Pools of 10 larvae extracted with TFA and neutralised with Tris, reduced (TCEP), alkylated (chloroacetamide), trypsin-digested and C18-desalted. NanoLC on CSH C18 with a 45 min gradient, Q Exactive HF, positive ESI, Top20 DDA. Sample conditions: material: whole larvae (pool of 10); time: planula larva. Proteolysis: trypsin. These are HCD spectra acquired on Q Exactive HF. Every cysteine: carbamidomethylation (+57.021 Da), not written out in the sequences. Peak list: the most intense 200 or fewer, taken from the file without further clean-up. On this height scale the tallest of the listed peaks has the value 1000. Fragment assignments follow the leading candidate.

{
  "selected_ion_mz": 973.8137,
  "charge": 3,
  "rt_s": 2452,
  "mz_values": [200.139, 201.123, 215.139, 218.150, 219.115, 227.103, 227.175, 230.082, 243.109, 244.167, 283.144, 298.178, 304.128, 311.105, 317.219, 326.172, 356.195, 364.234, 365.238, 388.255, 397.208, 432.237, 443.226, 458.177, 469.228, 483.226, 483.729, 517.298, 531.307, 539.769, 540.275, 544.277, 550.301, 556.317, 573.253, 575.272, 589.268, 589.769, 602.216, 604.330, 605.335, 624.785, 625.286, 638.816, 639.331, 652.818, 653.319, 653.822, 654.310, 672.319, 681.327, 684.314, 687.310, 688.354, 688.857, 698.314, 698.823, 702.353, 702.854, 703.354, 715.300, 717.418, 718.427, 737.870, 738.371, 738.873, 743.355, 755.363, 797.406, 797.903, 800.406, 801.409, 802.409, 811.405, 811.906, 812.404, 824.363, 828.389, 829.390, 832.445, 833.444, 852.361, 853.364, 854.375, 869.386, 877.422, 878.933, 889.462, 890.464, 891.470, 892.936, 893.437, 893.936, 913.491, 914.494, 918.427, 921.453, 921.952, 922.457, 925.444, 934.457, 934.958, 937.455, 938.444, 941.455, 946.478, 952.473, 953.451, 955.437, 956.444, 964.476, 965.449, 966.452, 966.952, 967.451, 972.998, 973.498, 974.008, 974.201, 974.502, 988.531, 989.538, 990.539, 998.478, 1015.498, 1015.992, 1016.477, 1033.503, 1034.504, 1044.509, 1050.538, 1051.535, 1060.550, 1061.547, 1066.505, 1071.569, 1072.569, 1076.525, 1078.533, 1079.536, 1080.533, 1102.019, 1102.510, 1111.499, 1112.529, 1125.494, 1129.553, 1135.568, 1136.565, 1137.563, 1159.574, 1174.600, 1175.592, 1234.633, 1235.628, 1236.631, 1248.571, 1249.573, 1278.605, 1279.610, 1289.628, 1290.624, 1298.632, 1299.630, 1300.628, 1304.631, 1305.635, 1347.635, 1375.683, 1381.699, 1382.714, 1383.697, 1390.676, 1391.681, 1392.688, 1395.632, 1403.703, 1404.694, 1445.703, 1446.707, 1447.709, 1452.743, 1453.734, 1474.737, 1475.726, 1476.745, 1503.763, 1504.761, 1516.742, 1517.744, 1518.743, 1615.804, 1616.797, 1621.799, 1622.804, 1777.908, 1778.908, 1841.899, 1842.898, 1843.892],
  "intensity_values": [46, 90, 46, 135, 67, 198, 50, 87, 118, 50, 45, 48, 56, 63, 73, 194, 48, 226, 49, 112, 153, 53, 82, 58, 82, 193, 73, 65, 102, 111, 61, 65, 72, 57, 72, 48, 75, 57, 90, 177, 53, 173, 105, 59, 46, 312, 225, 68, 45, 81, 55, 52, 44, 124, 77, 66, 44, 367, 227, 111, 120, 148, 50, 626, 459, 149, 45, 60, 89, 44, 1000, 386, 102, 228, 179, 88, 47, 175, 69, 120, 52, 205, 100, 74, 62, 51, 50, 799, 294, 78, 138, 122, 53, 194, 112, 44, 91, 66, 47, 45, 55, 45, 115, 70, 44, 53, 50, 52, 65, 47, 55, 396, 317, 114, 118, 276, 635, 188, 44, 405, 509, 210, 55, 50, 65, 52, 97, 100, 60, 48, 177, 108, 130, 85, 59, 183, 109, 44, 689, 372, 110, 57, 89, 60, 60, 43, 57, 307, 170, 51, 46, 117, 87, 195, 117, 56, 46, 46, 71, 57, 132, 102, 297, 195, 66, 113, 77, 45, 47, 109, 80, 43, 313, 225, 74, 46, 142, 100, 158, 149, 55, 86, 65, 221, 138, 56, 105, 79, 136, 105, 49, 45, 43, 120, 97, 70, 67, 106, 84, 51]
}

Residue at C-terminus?
Lysine, K.

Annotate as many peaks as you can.
218.150 = y2 | 317.219 = y3 | 388.255 = y4 | 517.298 = y5 | 604.330 = y6 | 717.418 = y7 | 832.445 = y8 | 889.462 = y9 | 988.531 = y10 | 1135.568 = y11 | 1298.632 = y12 | 1445.703 = y13 | 1516.742 = y14 | 1615.804 = y15 | 1841.899 = y17 | 921.453 = y17²⁺ | 1278.605 = y23²⁺ | 227.175 = b2 | 364.234 = b3 | 550.301 = b5 | 828.389 = b7 | 965.449 = b8 | 483.226 = b8²⁺ | 1078.533 = b9 | 539.769 = b9²⁺ | 1304.631 = b11 | 652.818 = b11²⁺ | 1403.703 = b12 | 702.353 = b12²⁺ | 1474.737 = b13 | 737.870 = b13²⁺ | 1621.799 = b14 | 811.405 = b14²⁺ | 892.936 = b15²⁺ | 1044.509 = b18²⁺ | 1102.019 = b19²⁺ | 200.139 = y2-H2O | 201.123 = y2-NH3 | 1071.569 = y11-CH4SO | 1234.633 = y12-CH4SO | 1381.699 = y13-CH4SO | 1452.743 = y14-CH4SO | 1777.908 = y17-CH4SO | 937.455 = a8 | 1050.538 = a9 | 219.115 = internal-AF | 227.103 = internal-PE | 311.105 = internal-YM(+15.99) | 326.172 = internal-PEV | 397.208 = internal-PEVA | 458.177 = internal-FYM(+15.99) | 544.277 = internal-PEVAF | 365.238 = b3 iso1 | 483.729 = b8²⁺ iso1 | 540.275 = b9²⁺ iso1 | 605.335 = y6 iso1 | 653.319 = b11²⁺ iso1 | 653.822 = b11²⁺ iso2 | 702.854 = b12²⁺ iso1 | 703.354 = b12²⁺ iso2 | 718.427 = y7 iso1 | 738.371 = b13²⁺ iso1 | 738.873 = b13²⁺ iso2 | 811.906 = b14²⁺ iso1 | 812.404 = b14²⁺ iso2 | 829.390 = b7 iso1 | 833.444 = y8 iso1 | 890.464 = y9 iso1 | 891.470 = y9 iso2 | 893.437 = b15²⁺ iso1 | 893.936 = b15²⁺ iso2 | 921.952 = y17²⁺ iso1 | 922.457 = y17²⁺ iso2 | 966.452 = b8 iso1 | 967.451 = b8 iso2 | 989.538 = y10 iso1 | 990.539 = y10 iso2 | 1051.535 = a9 iso1 | 1072.569 = y11-CH4SO iso1 | 1079.536 = b9 iso1 | 1080.533 = b9 iso2 | 1136.565 = y11 iso1 | 1137.563 = y11 iso2 | 1235.628 = y12-CH4SO iso1 | 1236.631 = y12-CH4SO iso2 | 1299.630 = y12 iso1 | 1300.628 = y12 iso2 | 1305.635 = b11 iso1 | 1446.707 = y13 iso1 | 1447.709 = y13 iso2 | 1453.734 = y14-CH4SO iso1 | 1517.744 = y14 iso1 | 1518.743 = y14 iso2 | 1616.797 = y15 iso1 | 1622.804 = b14 iso1 | 1778.908 = y17-CH4SO iso1 | 1842.898 = y17 iso1 | 1843.892 = y17 iso2

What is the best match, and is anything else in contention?
ILHGEYDHLPEVAFYM(+15.99)VGDISEAVAK
P(correct): 99%

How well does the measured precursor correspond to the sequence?
Using the theoretical m/z of 973.8126, one obtains an error of +1.1 ppm.